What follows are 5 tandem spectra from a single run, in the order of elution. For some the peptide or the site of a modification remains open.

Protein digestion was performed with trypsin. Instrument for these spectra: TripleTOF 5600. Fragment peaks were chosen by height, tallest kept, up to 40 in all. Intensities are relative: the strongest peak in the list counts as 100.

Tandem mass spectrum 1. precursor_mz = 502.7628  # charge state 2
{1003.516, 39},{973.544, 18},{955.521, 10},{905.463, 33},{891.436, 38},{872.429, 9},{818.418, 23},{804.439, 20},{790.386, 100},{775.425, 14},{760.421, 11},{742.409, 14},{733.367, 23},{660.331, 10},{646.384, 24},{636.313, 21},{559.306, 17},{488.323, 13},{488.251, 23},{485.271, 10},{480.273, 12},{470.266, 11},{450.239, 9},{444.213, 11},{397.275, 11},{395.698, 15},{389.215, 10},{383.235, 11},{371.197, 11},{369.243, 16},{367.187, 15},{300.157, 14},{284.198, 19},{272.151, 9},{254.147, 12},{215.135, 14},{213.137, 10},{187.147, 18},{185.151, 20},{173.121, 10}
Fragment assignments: 636.313 = y5; 733.367 = y6; 367.187 = y6^2+; 790.386 = y7; 395.698 = y7^2+; 891.436 = y8; 254.147 = b3-H2O; 187.147 = a2
Possible identities:
- ITGPGEFQR [95%]
Modified residues: none
Theoretical neutral mass: 1003.5087 Da
Mass error: +2.3 ppm
Matched intensity: 33%
Precursor neutral mass: 1003.511 Da
Order taken from the database: G5-R9

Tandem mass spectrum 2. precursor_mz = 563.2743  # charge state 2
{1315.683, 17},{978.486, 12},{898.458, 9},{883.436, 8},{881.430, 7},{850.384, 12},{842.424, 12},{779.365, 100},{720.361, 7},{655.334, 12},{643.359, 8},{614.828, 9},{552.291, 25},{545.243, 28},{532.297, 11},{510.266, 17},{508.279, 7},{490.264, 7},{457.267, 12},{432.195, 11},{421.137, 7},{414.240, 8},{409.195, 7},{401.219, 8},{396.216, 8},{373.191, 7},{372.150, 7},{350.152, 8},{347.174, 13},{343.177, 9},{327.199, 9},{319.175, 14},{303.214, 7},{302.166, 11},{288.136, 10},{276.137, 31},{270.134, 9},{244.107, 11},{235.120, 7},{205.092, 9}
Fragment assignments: 510.266 = y4; 779.365 = y7; 978.486 = y10; 276.137 = b3; 347.174 = b4; 850.384 = b9
Possible identities:
- FGAAPGDAYTR [45%]
Precursor neutral mass: 1124.534 Da

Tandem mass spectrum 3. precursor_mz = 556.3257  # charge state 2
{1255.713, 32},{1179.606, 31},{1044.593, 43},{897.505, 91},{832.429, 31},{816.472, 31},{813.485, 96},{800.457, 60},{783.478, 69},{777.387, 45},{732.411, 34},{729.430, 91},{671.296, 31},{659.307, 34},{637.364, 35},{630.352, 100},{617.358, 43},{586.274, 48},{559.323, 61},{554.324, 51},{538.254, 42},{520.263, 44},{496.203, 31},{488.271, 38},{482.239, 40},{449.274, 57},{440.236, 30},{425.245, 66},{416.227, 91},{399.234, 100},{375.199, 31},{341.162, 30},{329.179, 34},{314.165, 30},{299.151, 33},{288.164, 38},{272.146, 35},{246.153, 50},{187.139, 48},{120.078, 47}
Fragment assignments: 246.153 = y2; 375.199 = y3; 488.271 = y4; 559.323 = y5; 630.352 = y6; 729.430 = y7; 800.457 = y8; 897.505 = y9; 187.139 = a2
Possible identities:
- TLPAVAALEAR [98%]
Modified residues: none
Theoretical neutral mass: 1110.6397 Da
Mass error: -2.6 ppm
Matched intensity: 29%
Precursor neutral mass: 1110.637 Da
Order taken from the database: T1-L2, A10-R11

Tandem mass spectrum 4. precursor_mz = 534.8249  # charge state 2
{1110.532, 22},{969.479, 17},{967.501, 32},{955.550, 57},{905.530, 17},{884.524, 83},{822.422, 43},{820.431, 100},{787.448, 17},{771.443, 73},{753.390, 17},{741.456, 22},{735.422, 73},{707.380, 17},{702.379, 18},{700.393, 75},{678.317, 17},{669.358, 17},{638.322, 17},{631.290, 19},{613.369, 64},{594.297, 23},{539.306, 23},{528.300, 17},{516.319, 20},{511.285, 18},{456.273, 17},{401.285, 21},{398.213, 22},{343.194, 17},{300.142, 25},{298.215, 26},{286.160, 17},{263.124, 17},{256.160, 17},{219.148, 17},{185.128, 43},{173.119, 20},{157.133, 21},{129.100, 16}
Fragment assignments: 401.285 = y3; 516.319 = y4; 613.369 = y5; 700.393 = y6; 771.443 = y7; 884.524 = y8; 955.550 = y9; 185.128 = b2; 298.215 = b3; 456.273 = b5; 157.133 = a2
Possible identities:
- IALASPDLIR [99%]
Modified residues: none
Theoretical neutral mass: 1067.6339 Da
Mass error: +1.3 ppm
Matched intensity: 41%
Precursor neutral mass: 1067.635 Da
Order taken from the database: L8-R10

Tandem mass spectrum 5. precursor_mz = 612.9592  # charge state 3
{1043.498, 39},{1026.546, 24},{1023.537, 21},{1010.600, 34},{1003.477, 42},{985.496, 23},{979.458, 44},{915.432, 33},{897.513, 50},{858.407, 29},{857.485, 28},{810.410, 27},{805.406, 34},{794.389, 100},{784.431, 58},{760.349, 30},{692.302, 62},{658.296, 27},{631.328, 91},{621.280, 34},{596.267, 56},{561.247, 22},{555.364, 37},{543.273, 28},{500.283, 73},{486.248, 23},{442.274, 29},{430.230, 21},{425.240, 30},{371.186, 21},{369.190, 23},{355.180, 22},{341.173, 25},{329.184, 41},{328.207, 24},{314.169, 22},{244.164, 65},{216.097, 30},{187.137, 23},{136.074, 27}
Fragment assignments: 244.164 = y2; 500.283 = y5; 631.328 = y6; 794.389 = y7; 979.458 = y9; 371.186 = b3; 858.407 = b7; 915.432 = b8; 1043.498 = b9; 596.267 = b5-H2O; 136.074 = Y immonium
Possible identities:
- QLEQDPFGQYMAANPK [90%]
Modified residues: none
Theoretical neutral mass: 1835.8512 Da
Mass error: +2.5 ppm
Matched intensity: 39%
Precursor neutral mass: 1835.856 Da
Order taken from the database: Q1-E3, Q4-F7, A12-N14, P15-K16